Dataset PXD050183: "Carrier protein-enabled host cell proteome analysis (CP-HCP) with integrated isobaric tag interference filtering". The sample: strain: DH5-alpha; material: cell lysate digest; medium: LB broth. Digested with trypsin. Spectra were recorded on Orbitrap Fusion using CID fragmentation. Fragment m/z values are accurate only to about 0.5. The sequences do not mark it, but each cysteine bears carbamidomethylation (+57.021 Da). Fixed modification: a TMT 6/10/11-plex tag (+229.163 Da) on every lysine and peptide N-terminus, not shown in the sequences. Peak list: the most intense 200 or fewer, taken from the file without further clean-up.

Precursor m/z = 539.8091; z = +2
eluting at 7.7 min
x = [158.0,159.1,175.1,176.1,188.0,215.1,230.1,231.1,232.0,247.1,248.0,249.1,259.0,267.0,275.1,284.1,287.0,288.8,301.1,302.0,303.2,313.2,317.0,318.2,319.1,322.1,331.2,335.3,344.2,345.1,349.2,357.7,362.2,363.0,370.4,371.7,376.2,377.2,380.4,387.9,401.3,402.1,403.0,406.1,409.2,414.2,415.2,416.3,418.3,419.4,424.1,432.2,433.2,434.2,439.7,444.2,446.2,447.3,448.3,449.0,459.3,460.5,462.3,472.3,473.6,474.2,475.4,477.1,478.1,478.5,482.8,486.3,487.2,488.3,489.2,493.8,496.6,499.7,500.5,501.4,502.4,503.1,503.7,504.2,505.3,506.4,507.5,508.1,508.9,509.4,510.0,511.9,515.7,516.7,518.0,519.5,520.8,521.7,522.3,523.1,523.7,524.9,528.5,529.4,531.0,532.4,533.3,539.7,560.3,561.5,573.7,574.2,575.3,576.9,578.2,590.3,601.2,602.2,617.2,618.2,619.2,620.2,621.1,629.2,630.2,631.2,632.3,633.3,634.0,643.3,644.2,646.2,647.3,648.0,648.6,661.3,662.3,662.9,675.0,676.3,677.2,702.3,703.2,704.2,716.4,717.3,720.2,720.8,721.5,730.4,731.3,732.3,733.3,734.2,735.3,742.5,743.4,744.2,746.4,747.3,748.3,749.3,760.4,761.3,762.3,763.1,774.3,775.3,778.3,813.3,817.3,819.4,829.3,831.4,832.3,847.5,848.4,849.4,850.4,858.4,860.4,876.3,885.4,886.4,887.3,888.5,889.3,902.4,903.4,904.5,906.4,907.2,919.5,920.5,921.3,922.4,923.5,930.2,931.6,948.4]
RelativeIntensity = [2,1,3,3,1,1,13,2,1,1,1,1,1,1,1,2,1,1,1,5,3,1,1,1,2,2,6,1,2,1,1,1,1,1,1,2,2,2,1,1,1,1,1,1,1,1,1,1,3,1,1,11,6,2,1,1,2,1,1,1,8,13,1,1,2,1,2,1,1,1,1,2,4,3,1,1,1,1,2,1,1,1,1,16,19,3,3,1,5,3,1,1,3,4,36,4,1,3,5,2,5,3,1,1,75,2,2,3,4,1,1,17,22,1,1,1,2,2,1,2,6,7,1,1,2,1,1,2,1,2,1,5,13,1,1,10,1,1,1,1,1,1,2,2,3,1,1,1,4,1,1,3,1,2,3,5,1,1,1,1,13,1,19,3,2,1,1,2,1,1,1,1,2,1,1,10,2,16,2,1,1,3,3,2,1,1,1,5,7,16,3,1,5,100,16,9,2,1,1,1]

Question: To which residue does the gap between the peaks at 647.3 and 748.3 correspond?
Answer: The gap comes to 101.0. The residue that fits is threonine (T), residue mass 101.0.

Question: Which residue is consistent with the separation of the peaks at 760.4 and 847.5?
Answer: Taking the difference yields 87.1, in agreement with serine (S), residue mass 87.0.

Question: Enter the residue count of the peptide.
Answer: Residue count: 8.

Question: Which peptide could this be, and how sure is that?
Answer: TTQTVSGR - 0.99

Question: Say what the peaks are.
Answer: 158.0 = y_1-NH3 | 175.1 = y_1 | 331.2 = b_1 | 418.3 = y_4 | 419.4 = y_4 isotope | 432.2 = b_2 | 531.0 = parent-H2O++ | 532.4 = a_3 | 560.3 = b_3 | 561.5 = b_3 isotope | 643.3 = b_4-H2O | 644.2 = b_4-H2O isotope | 647.3 = y_6 | 661.3 = b_4 | 662.3 = b_4 isotope | 742.5 = b_5-H2O | 743.4 = b_5-H2O isotope | 748.3 = y_7 | 749.3 = y_7 isotope | 760.4 = b_5 | 761.3 = b_5 isotope | 847.5 = b_6 | 848.4 = b_6 isotope | 904.5 = b_7

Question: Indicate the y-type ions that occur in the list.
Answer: y1, y4, y6 and y7.

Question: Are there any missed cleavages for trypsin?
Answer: There are none.

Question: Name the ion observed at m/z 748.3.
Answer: It is y_7 at m/z 748.3: the last 7 residues (TQTVSGR), charge 1+.

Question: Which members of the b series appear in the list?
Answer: b1, b2, b3, b4, b5, b6 and b7.